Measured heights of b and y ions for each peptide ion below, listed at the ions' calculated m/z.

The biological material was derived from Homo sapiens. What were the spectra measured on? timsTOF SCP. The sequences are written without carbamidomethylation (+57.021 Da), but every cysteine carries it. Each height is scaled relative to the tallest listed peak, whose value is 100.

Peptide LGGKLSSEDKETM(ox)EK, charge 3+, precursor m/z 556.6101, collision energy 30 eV
356.229 27 b4
391.192 55 y6²⁺
423.191 41 y3
444.227 45 b9²⁺
448.705 55 y7²⁺
469.313 62 b5
508.275 43 b10²⁺
524.238 69 y4
556.345 19 b6
556.742 23 y9²⁺
572.796 45 b11²⁺
600.258 100 y10²⁺
623.320 42 b12²⁺
643.377 24 b7
653.281 27 y5
656.800 51 y11²⁺
696.837 60 b13²⁺
720.848 29 y12²⁺
772.420 21 b8
777.869 83 y14²⁺
781.376 42 y6
887.447 38 b9
896.403 41 y7
1112.478 31 y9
1199.510 22 y10

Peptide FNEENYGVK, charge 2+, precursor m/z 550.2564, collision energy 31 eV
262.119 53 b2
303.203 70 y3
391.161 28 b3
466.266 49 y4
520.204 35 b4
580.309 58 y5
634.247 21 b5
709.352 68 y6
797.310 20 b6
838.394 100 y7
854.332 29 b7
952.437 53 y8
953.400 11 b8

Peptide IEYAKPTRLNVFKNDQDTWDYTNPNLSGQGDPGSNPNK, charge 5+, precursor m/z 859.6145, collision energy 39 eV
357.182 93 y7²⁺
358.208 100 y3
535.747 99 y11²⁺
713.358 79 y7
741.353 77 y15²⁺
885.406 61 y9
1070.486 47 y11
1157.518 31 y12

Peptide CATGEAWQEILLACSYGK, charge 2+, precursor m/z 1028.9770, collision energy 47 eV
614.260 80 y5
685.297 61 y6
798.381 100 y7
911.466 66 y8
1259.573 40 b11
1372.657 55 b12
1443.694 5 b13

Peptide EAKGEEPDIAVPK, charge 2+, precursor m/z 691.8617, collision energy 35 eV
244.166 64 y2
343.234 43 y3
386.203 45 b4
414.271 52 y4
515.246 100 b5
527.355 73 y5
644.289 67 b6
739.435 86 y7
856.368 54 b8
868.477 48 y8
969.452 59 b9
997.520 40 y9
1040.490 75 b10
1054.542 34 y10
1139.558 32 b11
1182.636 35 y11